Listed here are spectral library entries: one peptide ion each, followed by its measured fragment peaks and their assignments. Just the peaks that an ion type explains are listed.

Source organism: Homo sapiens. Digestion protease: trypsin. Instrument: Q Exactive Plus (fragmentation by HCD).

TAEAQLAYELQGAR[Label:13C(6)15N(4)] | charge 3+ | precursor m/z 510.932
[173.093 606] = b2
[185.128 362] = y1
[200.103 307] = internal-AQ
[265.118 163] = internal-YE-CO
[293.114 247] = internal-YE
[302.136 224] = b3
[313.186 660] = y3
[329.144 161] = internal-EAQ
[373.173 161] = b4
[424.219 212] = y4-NH3
[441.247 733] = y4
[501.228 240] = b5
[554.330 889] = y5
[614.313 220] = b6
[683.371 783] = y6
[846.436 999] = y7
[917.470 303] = y8
ID confidence: 99%

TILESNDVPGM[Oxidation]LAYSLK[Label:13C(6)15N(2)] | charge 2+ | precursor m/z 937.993
[155.128 58] = y1
[187.144 839] = a2
[215.139 828] = b2
[243.134 202] = internal-LE
[302.118 60] = internal-PGM[Oxidation]
[317.110 102] = internal-SND
[328.224 183] = b3
[330.166 57] = internal-LES
[355.243 87] = y3
[446.152 63] = internal-ESND
[457.267 72] = b4
[486.236 62] = internal-PGM[Oxidation]LA
[518.308 92] = y4
[589.348 82] = y5
[649.302 76] = internal-PGM[Oxidation]LAY
[702.431 66] = y6
[773.374 80] = b7
[1003.538 999] = y9
[1102.606 134] = y10
[1217.638 79] = y11
[1267.672 55] = y12-CH4SO
[1331.665 77] = y12
[1354.709 115] = y13-CH4SO
[1418.713 164] = y13
[1547.741 83] = y14
ID confidence: 95%

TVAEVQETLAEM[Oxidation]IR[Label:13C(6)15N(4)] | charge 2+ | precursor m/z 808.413
[173.129 999] = a2
[185.127 199] = y1
[201.088 456] = internal-AE
[201.123 801] = b2
[272.160 361] = b3
[300.156 195] = internal-VAE
[383.194 135] = b4-H2O
[401.204 430] = b4
[574.289 160] = y4
[645.329 327] = y5
[758.409 205] = y6
[795.463 216] = y7-CH4SO
[859.463 362] = y7
[924.499 318] = y8-CH4SO
[988.507 439] = y8
[1052.561 493] = y9-CH4SO
[1116.562 544] = y9
[1151.637 247] = y10-CH4SO
[1215.626 292] = y10
[1415.710 153] = y12
ID confidence: 99%

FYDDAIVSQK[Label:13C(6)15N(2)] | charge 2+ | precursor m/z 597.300
[136.076 999] = imm. Y
[137.117 82] = y1-H2O
[155.127 80] = y1
[216.098 51] = internal-SQ
[265.176 37] = y2-H2O
[266.158 66] = y2-NH3
[279.096 39] = internal-YD
[283.145 783] = a2
[283.185 65] = y2
[300.155 54] = internal-DAI
[302.099 184] = internal-DDA
[311.140 72] = b2
[370.218 384] = y3
[394.122 59] = internal-YDD
[415.183 164] = internal-DDAI
[465.164 48] = internal-YDDA
[469.287 253] = y4
[582.371 92] = y5
[653.407 126] = y6
[768.433 144] = y7
[865.452 39] = y8-H2O
[883.463 541] = y8
[1046.526 182] = y9
ID confidence: 99%